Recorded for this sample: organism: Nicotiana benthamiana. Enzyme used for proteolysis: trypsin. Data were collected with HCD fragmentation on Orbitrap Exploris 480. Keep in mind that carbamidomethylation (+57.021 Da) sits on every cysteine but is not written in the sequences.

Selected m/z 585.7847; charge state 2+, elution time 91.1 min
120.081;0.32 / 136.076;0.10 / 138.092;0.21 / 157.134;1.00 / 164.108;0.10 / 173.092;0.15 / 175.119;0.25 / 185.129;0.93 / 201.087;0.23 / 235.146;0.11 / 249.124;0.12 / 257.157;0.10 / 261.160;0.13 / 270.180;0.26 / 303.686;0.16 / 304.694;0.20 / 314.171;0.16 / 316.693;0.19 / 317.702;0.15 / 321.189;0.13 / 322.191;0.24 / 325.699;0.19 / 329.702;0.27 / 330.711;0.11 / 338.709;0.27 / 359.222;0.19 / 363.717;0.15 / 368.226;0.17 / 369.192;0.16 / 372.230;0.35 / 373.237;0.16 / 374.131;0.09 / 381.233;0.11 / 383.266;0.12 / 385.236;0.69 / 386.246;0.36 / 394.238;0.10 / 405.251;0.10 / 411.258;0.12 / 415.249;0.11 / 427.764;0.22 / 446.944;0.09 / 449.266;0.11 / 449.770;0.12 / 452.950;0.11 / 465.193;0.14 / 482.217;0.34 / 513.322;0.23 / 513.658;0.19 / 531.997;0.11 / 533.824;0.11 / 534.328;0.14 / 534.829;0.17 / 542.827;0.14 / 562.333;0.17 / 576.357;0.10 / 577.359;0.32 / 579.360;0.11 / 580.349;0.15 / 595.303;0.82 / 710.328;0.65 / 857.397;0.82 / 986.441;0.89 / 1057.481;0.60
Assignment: LAEFDLCFR [99%]
PTMs: only the fixed ones
Explained intensity: 47%
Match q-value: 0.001
Measured neutral mass: 1169.555 Da
Order not fixed by the main ion series: none
Marked peaks:
| m/z | ion |
|---|---|
| 120.081 | Imm-F |
| 157.134 | a2 |
| 173.092 | int. AE-CO |
| 175.119 | y1 |
| 185.129 | b2 |
| 201.087 | int. AE |
| 314.171 | b3 |
| 322.191 | y2 |
| 465.193 | y3-NH3 |
| 482.217 | y3 |
| 595.303 | y4 |
| 710.328 | y5 |
| 857.397 | y6 |
| 986.441 | y7 |
| 1057.481 | y8 |